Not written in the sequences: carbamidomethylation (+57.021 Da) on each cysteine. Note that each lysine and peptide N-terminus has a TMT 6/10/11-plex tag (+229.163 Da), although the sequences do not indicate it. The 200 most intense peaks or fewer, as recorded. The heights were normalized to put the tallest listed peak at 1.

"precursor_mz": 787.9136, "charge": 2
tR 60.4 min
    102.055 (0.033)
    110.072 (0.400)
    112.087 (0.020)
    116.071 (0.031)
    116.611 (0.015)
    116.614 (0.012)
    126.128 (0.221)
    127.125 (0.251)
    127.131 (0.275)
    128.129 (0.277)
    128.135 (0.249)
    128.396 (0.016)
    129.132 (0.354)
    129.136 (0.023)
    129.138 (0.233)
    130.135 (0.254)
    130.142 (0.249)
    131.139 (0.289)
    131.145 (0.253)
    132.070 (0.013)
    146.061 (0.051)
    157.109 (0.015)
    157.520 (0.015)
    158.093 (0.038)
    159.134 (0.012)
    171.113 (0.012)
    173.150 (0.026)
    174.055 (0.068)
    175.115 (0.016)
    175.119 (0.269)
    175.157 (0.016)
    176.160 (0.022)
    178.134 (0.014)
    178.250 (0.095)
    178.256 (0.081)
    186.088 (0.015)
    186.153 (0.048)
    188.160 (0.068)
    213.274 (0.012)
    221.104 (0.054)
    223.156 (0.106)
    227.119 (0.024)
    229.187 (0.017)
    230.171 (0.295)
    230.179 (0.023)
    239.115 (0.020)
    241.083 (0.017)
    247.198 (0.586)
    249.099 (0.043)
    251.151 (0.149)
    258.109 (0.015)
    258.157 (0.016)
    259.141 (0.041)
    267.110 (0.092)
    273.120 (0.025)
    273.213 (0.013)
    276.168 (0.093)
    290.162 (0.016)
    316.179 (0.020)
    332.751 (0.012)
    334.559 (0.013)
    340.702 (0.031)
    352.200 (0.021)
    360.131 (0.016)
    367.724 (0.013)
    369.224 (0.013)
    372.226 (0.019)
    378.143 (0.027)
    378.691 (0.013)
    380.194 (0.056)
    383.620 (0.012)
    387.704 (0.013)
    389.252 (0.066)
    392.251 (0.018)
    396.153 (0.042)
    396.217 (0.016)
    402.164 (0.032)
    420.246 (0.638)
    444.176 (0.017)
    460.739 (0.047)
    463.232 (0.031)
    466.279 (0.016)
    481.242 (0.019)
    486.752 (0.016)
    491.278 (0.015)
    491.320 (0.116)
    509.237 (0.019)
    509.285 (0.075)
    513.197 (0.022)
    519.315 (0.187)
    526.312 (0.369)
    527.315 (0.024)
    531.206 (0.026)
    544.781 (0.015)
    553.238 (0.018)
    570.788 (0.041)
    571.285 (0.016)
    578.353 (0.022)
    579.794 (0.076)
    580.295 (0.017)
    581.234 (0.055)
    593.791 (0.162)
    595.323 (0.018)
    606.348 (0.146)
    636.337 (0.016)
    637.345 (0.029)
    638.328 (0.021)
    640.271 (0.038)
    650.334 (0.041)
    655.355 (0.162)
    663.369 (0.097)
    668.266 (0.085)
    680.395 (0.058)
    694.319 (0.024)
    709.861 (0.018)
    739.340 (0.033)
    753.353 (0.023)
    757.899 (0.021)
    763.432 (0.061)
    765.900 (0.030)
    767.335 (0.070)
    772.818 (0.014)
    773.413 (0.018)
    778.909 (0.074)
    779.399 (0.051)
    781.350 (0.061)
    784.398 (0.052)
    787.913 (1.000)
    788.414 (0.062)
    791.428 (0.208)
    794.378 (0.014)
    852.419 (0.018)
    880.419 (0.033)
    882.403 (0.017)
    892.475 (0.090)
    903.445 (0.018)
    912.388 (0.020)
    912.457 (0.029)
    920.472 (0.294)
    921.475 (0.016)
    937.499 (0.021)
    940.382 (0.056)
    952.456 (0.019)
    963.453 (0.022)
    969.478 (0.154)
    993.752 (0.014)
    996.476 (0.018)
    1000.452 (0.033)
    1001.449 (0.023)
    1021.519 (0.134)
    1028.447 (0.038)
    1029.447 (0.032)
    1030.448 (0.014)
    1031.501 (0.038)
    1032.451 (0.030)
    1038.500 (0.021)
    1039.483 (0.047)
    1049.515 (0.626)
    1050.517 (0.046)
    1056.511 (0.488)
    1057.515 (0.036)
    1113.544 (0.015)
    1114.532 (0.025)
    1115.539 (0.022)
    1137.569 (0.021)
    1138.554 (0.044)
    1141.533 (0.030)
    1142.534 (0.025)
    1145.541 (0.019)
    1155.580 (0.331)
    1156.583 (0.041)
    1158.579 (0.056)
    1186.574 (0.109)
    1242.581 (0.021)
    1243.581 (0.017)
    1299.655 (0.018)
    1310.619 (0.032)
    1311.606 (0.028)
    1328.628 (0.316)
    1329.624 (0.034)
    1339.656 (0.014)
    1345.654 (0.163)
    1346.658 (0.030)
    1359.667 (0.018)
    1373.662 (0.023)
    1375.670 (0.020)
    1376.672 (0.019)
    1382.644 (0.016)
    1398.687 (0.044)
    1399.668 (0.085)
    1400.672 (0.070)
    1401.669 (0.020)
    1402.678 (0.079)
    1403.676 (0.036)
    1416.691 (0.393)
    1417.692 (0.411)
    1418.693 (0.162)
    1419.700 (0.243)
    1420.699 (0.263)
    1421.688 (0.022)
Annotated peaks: 102.055 imm(E); 110.072 imm(H); 112.087 imm(R-NH3); 126.128 tag reporter; 127.125 tag reporter; 127.131 tag reporter; 128.129 tag reporter; 128.135 tag reporter; 129.132 tag reporter; 129.136 tag reporter; 129.138 tag reporter; 130.135 tag reporter; 130.142 tag reporter; 131.139 tag reporter; 131.145 tag reporter; 157.109 y1-H2O; 158.093 y1-NH3; 175.119 y1; 186.088 int. GQ; 223.156 int. HI-CO; 230.171 whole tag; 239.115 int. EH-CO; 249.099 int. EH-H2O; 251.151 int. HI; 258.109 int. QE; 258.157 y2-H2O; 259.141 y2-NH3; 267.110 int. EH; 273.120 int. SGQ; 276.168 y2; 352.200 int. HIT; 372.226 y3-NH3; 378.143 int. EEH-H2O; 380.194 int. EHI; 389.252 y3; 392.251 a1; 396.153 int. EEH; 402.164 int. SGQE; 420.246 b1; 444.176 int. GQEE; 481.242 int. EHIT; 491.320 a2; 509.237 int. EEHI; 509.285 y4-NH3; 519.315 b2; 526.312 y4; 527.315 y4+i; 578.353 a3; 593.791 b8²⁺; 606.348 b3; 637.345 y5-H2O; 638.328 y5-NH3; 650.334 b9²⁺; 655.355 y5; 663.369 b4; 763.432 a5; 773.413 b5-H2O; 778.909 p-H2O²⁺; 779.399 p-NH3²⁺; 784.398 y6; 787.913 p²⁺; 788.414 p²⁺+i; 791.428 b5; 892.475 a6; 903.445 b6-NH3; 912.457 y7; 920.472 b6; 921.475 b6+i; 952.456 y8-NH3; 969.478 y8; 1021.519 a7; 1031.501 b7-H2O; 1038.500 y9-H2O; 1039.483 y9-NH3; 1049.515 b7; 1050.517 b7+i; 1056.511 y9; 1057.515 y9+i; 1137.569 y10-H2O; 1138.554 y10-NH3; 1155.580 y10; 1156.583 y10+i; 1158.579 a8; 1186.574 b8; 1299.655 b9
Interpretation: W[+3.9949]VSGQEEHITR
Estimated confidence: fairly high
Molecular formula: C65[13C]4H108N19[15N]O22 | Monoisotopic mass: 1573.8052 Da | Matched intensity: 67% | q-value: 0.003 | Protein: Short-chain dehydrogenase/reductase SDR (Dhaf_3341, B8G2K9) | Position in protein: 192-202 | Organism: Desulfitobacterium hafniense

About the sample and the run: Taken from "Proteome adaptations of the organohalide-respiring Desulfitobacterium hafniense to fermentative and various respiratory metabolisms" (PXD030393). Sample source (organism): Desulfitobacterium hafniense DCB-2. Sample details: strain: DCB-2; material: cells; extract: OFF-Gel peptide fraction; fraction: 05. Cleavage enzyme: trypsin. MS2 spectra: HCD, acquired on Orbitrap Fusion Lumos.